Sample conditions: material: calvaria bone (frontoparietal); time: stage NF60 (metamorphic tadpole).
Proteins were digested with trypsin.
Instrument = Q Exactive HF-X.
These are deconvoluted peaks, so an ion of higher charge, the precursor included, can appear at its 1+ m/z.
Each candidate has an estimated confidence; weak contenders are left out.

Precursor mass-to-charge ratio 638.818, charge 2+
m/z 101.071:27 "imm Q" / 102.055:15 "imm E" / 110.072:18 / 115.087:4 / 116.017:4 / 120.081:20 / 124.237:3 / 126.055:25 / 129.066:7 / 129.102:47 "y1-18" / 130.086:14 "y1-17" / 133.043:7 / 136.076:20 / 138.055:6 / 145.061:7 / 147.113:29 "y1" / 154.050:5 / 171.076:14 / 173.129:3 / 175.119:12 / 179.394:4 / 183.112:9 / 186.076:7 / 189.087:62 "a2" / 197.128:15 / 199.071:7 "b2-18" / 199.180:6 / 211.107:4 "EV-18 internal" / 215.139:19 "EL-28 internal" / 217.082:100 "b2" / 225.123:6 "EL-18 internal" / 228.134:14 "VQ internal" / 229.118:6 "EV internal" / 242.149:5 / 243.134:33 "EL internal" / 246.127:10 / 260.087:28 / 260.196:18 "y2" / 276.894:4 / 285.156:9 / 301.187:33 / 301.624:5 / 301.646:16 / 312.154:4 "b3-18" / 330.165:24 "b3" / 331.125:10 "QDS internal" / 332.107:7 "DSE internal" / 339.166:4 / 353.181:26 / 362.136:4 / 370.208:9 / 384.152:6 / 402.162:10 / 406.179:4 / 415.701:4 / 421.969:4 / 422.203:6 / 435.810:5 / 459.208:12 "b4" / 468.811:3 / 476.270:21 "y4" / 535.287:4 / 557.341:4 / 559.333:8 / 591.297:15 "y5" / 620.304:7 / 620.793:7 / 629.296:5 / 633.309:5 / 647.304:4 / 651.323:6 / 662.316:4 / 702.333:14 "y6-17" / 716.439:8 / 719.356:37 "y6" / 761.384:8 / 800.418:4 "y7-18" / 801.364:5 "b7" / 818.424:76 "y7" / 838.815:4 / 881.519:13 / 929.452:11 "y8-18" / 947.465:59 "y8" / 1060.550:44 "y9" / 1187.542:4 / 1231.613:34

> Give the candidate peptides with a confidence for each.
- SELEVQDSELK (0.99)

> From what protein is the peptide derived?
Proliferation-associated protein 2G4 (Pa2g4, Q7ZXR5), residues 350 to 360; number of other genes with the same peptide: 2.

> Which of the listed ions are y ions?
y1, y2, y4, y5, y6, y7, y8 and y9.

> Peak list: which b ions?
b2, b3, b4 and b7.